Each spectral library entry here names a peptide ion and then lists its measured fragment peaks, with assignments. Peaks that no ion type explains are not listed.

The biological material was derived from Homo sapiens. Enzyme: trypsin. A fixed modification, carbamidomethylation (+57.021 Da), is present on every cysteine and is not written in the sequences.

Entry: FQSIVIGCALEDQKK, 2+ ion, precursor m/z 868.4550
276.13 162 b2
345.15 159 b3-H2O
363.17 199 b3
403.26 60 y3
428.25 35 int QSIV
448.26 67 a4
458.24 255 b4-H2O
476.25 103 b4
518.29 104 y4
547.32 60 a5
557.31 139 b5-H2O
575.32 185 b5
629.33 36 y5-H2O
647.33 103 y5
670.39 93 b6-H2O
688.40 44 b6
760.42 58 y6
831.46 56 y7
991.48 45 y8
992.49 45 y8+i
1048.51 603 y9
1161.59 345 y10
1260.66 270 y11
1373.74 61 y12
1460.78 300 y13
1735.91 999 parent
Match probability: 0.99

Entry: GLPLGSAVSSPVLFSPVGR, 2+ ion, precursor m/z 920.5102
268.16 95 b3
426.23 94 int PLGSA
428.26 193 y4
438.26 133 b5
507.29 78 b6-H2O
515.29 175 y5
525.30 75 b6
578.33 94 b7-H2O
596.34 138 b7
662.36 120 y6
695.40 325 b8
775.45 95 y7
826.96 112 y17-NH3(2+)
851.46 112 b10-H2O
869.47 89 b10
971.55 335 y9
1058.59 414 y10
1145.62 341 y11
1244.71 173 y12
1315.74 119 y13
1669.92 999 y17
1840.01 558 parent
Match probability: 0.99